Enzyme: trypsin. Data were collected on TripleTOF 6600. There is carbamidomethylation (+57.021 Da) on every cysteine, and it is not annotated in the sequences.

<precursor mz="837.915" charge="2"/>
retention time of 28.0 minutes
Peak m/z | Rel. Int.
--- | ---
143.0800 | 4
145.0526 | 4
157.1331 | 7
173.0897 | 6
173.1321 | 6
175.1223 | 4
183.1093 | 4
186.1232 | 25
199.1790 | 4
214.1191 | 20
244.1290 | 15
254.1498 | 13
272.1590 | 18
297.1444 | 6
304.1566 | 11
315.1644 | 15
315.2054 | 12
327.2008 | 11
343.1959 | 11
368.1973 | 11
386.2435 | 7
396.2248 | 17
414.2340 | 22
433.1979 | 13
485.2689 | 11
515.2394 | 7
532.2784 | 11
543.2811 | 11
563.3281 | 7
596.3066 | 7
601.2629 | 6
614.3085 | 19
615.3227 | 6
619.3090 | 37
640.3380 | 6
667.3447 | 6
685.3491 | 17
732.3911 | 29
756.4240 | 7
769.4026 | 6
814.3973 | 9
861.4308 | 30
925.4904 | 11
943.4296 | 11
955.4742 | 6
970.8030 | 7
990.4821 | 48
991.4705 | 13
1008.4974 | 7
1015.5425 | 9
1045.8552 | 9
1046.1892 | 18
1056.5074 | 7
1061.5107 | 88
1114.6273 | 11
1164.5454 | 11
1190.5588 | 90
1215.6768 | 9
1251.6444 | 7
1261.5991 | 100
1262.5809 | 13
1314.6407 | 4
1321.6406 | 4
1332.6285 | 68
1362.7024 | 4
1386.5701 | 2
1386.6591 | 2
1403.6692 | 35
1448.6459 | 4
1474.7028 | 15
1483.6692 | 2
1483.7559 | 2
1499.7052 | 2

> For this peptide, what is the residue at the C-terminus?
Arginine [R].

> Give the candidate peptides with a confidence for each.
VTAAAAEAEELSVEER - 99%

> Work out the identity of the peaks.
1261.5991: y11, 1190.5588: y10, 1061.5107: y9, 1332.6285: y12, 990.4821: y8, 619.3090: y5, 1403.6692: y13, 861.4308: y7, 732.3911: y6, 414.2340: b5, 214.1191: internal AAA, 614.3085: b7, 272.1590: b3, 396.2248: b5-H2O, 685.3491: b8, 315.1644: internal TAAA, 244.1290: internal TAA, 1474.7028: y14, 254.1498: b3-H2O, 433.1979: y3, 315.2054: a4, 943.4296: b10, 343.1959: b4, 304.1566: y2, 485.2689: b6, 532.2784: y4, 814.3973: b9, 515.2394: y4-NH3, 596.3066: b7-H2O, 1056.5074: b11, 667.3447: b8-H2O, 143.0800: internal AA, 175.1223: y1, 183.1093: b2-H2O, 1314.6407: y12-H2O, 1386.6591: y13-NH3

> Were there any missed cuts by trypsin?
No site was missed.

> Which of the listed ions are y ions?
y1, y2, y3, y4, y5, y6, y7, y8, y9, y10, y11, y12, y13 and y14.